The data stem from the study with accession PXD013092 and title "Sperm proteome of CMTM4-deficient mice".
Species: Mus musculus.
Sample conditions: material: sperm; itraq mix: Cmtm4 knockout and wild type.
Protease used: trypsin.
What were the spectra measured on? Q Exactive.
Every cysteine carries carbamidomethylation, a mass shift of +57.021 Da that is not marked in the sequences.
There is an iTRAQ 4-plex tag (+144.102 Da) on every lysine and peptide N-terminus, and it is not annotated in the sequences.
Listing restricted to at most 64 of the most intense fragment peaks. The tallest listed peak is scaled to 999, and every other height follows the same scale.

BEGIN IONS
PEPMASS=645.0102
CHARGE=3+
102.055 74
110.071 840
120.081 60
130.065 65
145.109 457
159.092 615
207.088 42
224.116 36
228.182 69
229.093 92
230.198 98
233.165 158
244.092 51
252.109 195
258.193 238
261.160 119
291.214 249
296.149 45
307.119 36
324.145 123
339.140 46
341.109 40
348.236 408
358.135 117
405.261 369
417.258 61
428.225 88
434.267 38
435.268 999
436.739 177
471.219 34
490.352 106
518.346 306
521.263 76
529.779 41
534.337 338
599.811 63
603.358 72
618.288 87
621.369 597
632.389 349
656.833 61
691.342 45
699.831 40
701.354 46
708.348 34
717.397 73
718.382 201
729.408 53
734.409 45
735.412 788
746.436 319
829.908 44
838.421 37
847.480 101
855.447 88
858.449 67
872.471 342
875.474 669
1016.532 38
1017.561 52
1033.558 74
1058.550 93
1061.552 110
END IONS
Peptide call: IFINNEWHNSVSGK
Chance of being right: 99%
PTMs: only the fixed ones
Molecular formula: C82[13C]6H133N23[15N]2O24
Monoisotopic mass: 1932.0097 Da
Precursor error: -0.5 ppm
Explained intensity: 95%
Backbone bonds with an ion: 13 of 13
Protein: Aldehyde dehydrogenase 1A1 (Aldh1a1, P24549)
Position in protein: 23-36
Measured neutral mass: 1932.009 Da
Identified fragments:
* 102.055 = immonium E
* 110.071 = immonium H
* 120.081 = immonium F
* 145.109 = cleaved tag
* 159.092 = immonium W
* 224.116 = internal HN-CO
* 229.093 = internal NN
* 230.198 = a1
* 233.165 = internal FI-CO
* 244.092 = internal NE
* 252.109 = internal HN
* 258.193 = b1
* 261.160 = internal FI
* 291.214 = y1
* 296.149 = internal WH-CO
* 324.145 = internal WH
* 339.140 = internal HNS
* 348.236 = y2
* 358.135 = internal NNE
* 405.261 = b2
* 417.258 = y3-H2O
* 428.225 = y7-NH3 2+
* 435.268 = y3
* 436.739 = y7 2+
* 471.219 = internal INNE
* 490.352 = a3
* 518.346 = b3
* 521.263 = y8-NH3 2+
* 529.779 = y8 2+
* 534.337 = y4
* 599.811 = b8 2+
* 603.358 = y5-H2O
* 621.369 = y5
* 632.389 = b4
* 656.833 = b9 2+
* 691.342 = b10-H2O 2+
* 699.831 = y11-NH3 2+
* 708.348 = y11 2+
* 717.397 = y6-H2O
* 718.382 = y6-NH3
* 729.408 = b5-NH3
* 735.412 = y6
* 746.436 = b5
* 829.908 = y13-NH3 2+
* 838.421 = y13 2+
* 847.480 = a6
* 855.447 = y7-NH3
* 858.449 = b6-NH3
* 872.471 = y7
* 875.474 = b6
* 1033.558 = a7
* 1058.550 = y8
* 1061.552 = b7